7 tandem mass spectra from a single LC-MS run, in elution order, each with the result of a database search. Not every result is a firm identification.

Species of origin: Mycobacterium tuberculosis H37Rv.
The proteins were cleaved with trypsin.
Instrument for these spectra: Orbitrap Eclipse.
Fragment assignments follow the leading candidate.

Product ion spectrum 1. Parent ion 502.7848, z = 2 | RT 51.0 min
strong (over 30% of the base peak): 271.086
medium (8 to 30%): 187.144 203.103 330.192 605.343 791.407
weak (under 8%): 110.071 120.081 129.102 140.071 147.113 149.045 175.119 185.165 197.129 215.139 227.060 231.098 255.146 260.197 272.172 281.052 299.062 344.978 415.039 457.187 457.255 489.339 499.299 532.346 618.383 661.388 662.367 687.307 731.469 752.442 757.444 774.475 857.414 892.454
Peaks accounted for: y1 (147.11); y2 (260.20); y4 (532.35); y5 (661.39); y6 (774.48); b2 (231.10); y1-18 (129.10); y6-17 (757.44); a2 (203.10)
Suggested sequence: TELETK[Carbamyl]LK 0.40; or something else 0.60

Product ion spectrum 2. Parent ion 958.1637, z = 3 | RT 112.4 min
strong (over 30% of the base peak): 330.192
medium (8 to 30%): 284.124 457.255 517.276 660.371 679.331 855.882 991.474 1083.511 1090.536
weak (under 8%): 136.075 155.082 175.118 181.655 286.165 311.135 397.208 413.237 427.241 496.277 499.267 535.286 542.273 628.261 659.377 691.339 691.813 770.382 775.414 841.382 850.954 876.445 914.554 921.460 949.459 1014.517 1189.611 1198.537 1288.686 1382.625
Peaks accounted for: y1 (175.12); y6 (660.37); y8 (876.45); y9 (991.47); y10 (1090.54); y11 (1189.61); y12 (1288.69); b2-18 (155.08)
Suggested sequence: TAVAAMVSDELVPGEIVVVDTDSGVLER selected as M+1 0.90
Species: Mycobacterium tuberculosis
Residues the ladder does not order: T1-I16, T21-D22, S23-E27

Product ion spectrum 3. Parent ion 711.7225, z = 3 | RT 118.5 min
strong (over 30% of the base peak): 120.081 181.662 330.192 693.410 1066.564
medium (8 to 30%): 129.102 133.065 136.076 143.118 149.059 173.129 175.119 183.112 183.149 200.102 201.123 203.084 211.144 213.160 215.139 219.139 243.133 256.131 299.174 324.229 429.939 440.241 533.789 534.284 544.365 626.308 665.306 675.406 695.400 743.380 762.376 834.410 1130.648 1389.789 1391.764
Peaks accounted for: y1 (175.12); y4 (440.24); y5 (626.31); y9 (1066.56); y9^2 (533.79); y12 (1389.79); y12^2 (695.40); b2 (203.08); b7 (743.38); internal AQV (299.17); internal PII (324.23)
Suggested sequence: MALEAQVPIIPMIVWGAHR selected as M+1 0.90
Species: Mycobacterium tuberculosis
Residues the ladder does not order: M1-A2, L3-V7, P8-I10, P11-V14, G16-H18

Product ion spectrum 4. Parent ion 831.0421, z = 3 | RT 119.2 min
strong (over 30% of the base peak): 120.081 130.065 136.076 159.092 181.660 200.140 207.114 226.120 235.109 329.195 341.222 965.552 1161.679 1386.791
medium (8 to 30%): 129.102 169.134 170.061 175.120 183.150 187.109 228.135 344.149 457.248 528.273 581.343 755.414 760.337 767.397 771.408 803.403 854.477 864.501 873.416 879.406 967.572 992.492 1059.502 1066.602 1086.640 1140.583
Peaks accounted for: y1 (175.12); y3 (329.20); y8 (873.42); y9 (1059.50); b7 (760.34); immonium F (120.08); immonium W (159.09)
Suggested sequence: FNC[Carbamidomethyl]LAPGMWPAWWLSNDDPGR selected as M+1 0.55; or something else 0.45

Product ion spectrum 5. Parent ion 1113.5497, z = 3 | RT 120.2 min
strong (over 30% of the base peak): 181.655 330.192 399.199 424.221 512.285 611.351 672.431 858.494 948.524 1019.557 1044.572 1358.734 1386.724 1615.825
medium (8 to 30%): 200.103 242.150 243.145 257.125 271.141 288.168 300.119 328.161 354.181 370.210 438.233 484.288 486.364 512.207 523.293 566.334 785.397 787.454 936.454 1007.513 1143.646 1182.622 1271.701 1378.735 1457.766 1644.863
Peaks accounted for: y8 (948.52); y9 (1019.56); y12 (1358.73); b5-18 (438.23)
Suggested sequence: EAAALAEQMPVTGAGAPDPDSPELAAALEEFIR selected as M+1 0.45; or LFHSAFATEDQSEGM[Oxidation]AAFIEKRAPQFTHR 0.15; or something else 0.40

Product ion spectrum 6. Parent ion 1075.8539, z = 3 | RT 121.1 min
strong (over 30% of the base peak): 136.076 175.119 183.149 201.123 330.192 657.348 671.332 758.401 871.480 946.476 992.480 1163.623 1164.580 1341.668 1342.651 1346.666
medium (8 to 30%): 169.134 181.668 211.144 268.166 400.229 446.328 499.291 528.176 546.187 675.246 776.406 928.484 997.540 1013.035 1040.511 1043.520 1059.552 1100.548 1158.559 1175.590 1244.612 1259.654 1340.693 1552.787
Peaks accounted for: y1 (175.12); y5 (657.35); y6 (758.40); y7 (871.48); y9 (1043.52); y11 (1244.61); y12 (1341.67); y12^2 (671.33); y14^2 (776.41); b2 (201.12); b5 (499.29); immonium Y (136.08)
Suggested sequence: SLANIFDEYTADLGYPLPSNGDLTPWAQR selected as M+1 0.70; or SLANIFDEYTADLGYPLPSN[Deamidated]GDLTPWAQR 0.15; or something else 0.15
Species: Mycobacterium tuberculosis

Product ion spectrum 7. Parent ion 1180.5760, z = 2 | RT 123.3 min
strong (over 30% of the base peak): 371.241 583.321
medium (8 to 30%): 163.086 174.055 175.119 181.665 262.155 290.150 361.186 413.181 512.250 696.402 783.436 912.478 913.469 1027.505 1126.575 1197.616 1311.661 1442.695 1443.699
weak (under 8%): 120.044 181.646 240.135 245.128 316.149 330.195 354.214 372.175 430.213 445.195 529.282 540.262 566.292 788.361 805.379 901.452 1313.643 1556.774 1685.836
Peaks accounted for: y1 (175.12); y3 (371.24); y5 (583.32); y6 (696.40); y7 (783.44); y8 (912.48); y9 (1027.51); y10 (1126.58); y11 (1197.62); y12 (1311.66); y13 (1442.70); b2 (290.15); b3 (361.19); b7 (805.38); y3-17 (354.21); y5-17 (566.29); b4-18 (430.21); b5-18 (529.28); a1 (163.09); a2 (262.16); internal SVE (316.15); internal EEL (372.18); internal SVEE (445.20); y13 M+1 (1443.70)
Suggested sequence: W[Trp->Kynurenin]VASVEELMNAVDESIPDPVR 0.90
Species: Mycobacterium tuberculosis
Residues the ladder does not order: W1-V2, S4-E7, P17-D18, P19-V20